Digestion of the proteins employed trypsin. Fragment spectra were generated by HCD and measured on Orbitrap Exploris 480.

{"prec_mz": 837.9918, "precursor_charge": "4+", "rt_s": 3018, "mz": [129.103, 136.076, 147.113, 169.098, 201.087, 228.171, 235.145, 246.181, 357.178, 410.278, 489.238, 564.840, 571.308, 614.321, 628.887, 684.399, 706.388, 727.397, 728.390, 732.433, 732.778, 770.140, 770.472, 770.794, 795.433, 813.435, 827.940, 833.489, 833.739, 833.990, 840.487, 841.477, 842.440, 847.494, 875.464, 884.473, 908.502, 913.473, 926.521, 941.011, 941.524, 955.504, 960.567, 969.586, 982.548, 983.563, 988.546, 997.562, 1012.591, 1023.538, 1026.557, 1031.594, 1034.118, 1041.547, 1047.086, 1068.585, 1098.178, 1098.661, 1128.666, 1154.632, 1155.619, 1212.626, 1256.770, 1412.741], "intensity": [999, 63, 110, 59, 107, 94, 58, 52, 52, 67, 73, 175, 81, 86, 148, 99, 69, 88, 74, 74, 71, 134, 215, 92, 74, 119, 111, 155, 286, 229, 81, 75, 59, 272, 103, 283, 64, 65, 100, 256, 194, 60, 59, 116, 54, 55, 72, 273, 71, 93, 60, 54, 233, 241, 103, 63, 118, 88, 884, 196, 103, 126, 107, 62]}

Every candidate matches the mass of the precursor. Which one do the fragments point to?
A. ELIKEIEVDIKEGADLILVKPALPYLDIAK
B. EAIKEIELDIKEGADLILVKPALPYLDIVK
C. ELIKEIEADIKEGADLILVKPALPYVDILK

EAIKEIELDIKEGADLILVKPALPYLDIVK, listed as B. Count the b and y ions that match: 1 for A, 28 for B and 22 for C.

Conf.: 99%
Peak identities: 129.103 (y1-H2O+), 136.076 (imm(Y)), 147.113 (y1+), 169.098 (internal PA), 201.087 (b2+), 228.171 (y2-H2O+), 246.181 (y2+), 357.178 (internal GADL), 410.278 (internal KPAL), 489.238 (internal PYLD), 564.840 (y10++), 571.308 (b5+), 628.887 (y11++), 684.399 (b6+), 706.388 (b12++), 732.433 (y20+++), 770.140 (y21+++), 770.472 (y21+++ 13C), 795.433 (b7-H2O+), 813.435 (b7+), 827.940 (b15++), 833.489 (parent-H2O++++), 833.739 (parent-NH3++++), 833.990 (parent-NH3++++ 13C), 847.494 (y7+), 875.464 (b16-H2O++), 884.473 (b16++), 908.502 (b8-H2O+), 926.521 (b8+), 941.011 (b17++), 960.567 (y8+), 969.586 (y18++), 988.546 (b18-H2O++), 997.562 (b18++), 1012.591 (y27+++), 1023.538 (b9-H2O+), 1031.594 (y9+), 1034.118 (y19++), 1041.547 (b9+), 1047.086 (b19++), 1098.178 (y20++), 1128.666 (y10+), 1154.632 (b10+), 1256.770 (y11+)